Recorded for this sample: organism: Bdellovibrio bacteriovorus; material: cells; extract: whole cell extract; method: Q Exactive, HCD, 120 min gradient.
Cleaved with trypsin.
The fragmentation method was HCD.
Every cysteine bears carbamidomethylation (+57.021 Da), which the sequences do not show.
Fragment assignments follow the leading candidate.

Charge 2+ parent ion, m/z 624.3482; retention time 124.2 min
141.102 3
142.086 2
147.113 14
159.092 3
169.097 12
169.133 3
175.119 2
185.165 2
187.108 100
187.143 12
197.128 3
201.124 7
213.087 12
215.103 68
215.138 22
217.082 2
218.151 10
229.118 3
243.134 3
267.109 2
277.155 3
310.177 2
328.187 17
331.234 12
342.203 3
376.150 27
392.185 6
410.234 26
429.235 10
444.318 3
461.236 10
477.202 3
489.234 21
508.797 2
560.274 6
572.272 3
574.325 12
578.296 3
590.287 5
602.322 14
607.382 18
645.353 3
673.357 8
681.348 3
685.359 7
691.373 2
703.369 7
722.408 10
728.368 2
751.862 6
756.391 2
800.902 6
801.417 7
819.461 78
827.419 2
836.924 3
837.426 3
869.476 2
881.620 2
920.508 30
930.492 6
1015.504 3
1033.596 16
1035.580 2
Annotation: 147.11 is y1 +K, 218.15 is y2 +A, 331.23 is y3 +L, 444.32 is y4 +L, 607.38 is y5 +Y, 722.41 is y6 +D, 819.46 is y7 +P, 410.23 is y7^2, 920.51 is y8 +T, 1033.60 is y9 +L, 215.10 is b2 +DV, 328.19 is b3 +L, 429.24 is b4 +T, 201.12 is y2-NH3, 310.18 is b3-H2O, 187.11 is a2, 187.14 is internal LT-CO, 197.13 is internal LT-H2O, 213.09 is internal PD, 215.14 is internal LT, 277.16 is internal YL, 376.15 is internal PDY, 489.23 is internal PDYL, 602.32 is internal PDYLL, 673.36 is internal PDYLLA
Candidate peptides: {"DVLTPDYLLAK": "very strong, 99%"}
Molecular formula: C58H94N12O18; Calculated mass: 1246.6809 Da; Bond coverage: 9 of 10; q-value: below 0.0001; Species: Bdellovibrio bacteriovorus; Neutral mass: 1246.682 Da